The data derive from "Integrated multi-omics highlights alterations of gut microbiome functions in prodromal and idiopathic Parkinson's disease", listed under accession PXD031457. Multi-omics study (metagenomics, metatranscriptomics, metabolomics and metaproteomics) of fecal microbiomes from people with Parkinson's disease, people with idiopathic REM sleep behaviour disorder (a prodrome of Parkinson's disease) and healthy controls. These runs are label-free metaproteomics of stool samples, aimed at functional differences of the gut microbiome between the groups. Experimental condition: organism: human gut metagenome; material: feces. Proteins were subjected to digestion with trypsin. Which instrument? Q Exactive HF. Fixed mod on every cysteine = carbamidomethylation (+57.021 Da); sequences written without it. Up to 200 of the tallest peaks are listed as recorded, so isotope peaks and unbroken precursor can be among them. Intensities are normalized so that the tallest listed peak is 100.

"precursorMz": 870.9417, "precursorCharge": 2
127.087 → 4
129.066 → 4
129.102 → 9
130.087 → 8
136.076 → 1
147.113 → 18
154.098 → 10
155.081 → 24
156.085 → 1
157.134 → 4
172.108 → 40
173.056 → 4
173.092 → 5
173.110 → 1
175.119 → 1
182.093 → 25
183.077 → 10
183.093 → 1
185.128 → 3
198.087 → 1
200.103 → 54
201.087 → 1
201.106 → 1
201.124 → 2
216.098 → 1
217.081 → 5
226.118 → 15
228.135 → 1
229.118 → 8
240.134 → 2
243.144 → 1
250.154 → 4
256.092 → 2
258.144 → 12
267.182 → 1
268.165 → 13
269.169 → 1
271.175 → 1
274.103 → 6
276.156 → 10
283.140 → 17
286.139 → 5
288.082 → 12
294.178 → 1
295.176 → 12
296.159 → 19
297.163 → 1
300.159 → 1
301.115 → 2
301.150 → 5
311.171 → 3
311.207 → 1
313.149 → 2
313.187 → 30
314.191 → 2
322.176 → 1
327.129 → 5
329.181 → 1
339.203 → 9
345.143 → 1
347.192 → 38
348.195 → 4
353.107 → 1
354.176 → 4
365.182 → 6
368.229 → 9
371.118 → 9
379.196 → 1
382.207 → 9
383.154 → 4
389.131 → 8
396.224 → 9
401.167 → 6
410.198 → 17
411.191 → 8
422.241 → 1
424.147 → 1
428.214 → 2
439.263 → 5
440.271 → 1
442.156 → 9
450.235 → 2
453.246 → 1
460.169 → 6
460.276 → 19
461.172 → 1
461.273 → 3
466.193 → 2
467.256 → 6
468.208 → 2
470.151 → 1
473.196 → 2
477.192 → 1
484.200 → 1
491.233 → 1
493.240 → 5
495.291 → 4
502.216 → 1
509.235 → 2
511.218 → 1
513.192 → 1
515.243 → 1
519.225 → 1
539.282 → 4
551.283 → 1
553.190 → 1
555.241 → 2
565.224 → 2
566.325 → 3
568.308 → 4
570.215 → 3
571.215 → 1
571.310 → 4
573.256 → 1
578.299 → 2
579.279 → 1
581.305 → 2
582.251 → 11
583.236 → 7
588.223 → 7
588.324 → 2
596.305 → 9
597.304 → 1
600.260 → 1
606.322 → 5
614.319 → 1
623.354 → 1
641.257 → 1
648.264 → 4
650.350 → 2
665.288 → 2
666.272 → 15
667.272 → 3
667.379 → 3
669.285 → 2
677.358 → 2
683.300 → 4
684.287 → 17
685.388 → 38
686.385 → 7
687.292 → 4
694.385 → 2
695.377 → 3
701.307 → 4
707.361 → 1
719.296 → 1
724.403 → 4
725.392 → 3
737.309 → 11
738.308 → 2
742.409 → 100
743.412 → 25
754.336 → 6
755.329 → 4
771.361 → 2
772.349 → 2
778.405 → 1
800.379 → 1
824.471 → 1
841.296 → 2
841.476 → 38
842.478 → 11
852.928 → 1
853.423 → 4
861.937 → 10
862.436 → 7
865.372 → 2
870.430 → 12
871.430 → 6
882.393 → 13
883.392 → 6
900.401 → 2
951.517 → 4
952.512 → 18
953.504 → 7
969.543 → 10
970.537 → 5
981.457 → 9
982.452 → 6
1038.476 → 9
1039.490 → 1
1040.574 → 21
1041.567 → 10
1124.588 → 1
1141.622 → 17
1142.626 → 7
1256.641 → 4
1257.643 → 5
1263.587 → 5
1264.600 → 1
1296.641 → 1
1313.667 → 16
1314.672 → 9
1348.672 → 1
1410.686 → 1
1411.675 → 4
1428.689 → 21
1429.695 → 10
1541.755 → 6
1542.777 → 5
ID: none found
Precursor neutral mass: 1739.869 Da